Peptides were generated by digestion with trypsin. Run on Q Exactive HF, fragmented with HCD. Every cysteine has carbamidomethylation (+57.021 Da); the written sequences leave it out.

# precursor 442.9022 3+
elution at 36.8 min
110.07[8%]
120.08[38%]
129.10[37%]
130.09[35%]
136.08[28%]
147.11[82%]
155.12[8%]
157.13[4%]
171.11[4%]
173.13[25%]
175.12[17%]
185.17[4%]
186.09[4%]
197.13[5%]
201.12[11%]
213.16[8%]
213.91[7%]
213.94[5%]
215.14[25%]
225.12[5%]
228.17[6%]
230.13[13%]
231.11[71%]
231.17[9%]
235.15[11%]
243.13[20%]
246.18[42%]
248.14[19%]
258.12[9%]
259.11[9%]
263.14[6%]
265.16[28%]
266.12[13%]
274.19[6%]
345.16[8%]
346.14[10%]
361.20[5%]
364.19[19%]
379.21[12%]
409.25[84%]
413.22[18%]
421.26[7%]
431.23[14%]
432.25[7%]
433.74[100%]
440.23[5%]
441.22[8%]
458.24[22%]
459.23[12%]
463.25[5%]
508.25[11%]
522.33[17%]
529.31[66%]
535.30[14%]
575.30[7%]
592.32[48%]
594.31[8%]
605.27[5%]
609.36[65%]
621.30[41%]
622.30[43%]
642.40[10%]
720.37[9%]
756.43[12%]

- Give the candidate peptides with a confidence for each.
  HQLENIGNFVR (confidence 0.99)

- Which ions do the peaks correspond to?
  110.07 -> H immonium | 120.08 -> F immonium | 175.12 -> y1 | 266.12 -> b2 | 274.19 -> y2 | 361.20 -> b3-H2O | 379.21 -> b3 | 421.26 -> y3 | 508.25 -> b4 | 535.30 -> y4 | 575.30 -> y5-NH3 | 592.32 -> y5 | 594.31 -> a5 | 605.27 -> b5-NH3 | 622.30 -> b5

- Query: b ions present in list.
  b2, b3, b4 and b5.

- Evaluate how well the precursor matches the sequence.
  Using the theoretical m/z of 442.9020, one obtains an error of +0.6 ppm.

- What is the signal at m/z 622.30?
  The peak at m/z 622.30 is b5: the first 5 residues (HQLEN), charge 1+.

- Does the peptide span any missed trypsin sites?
  Missed sites: 0.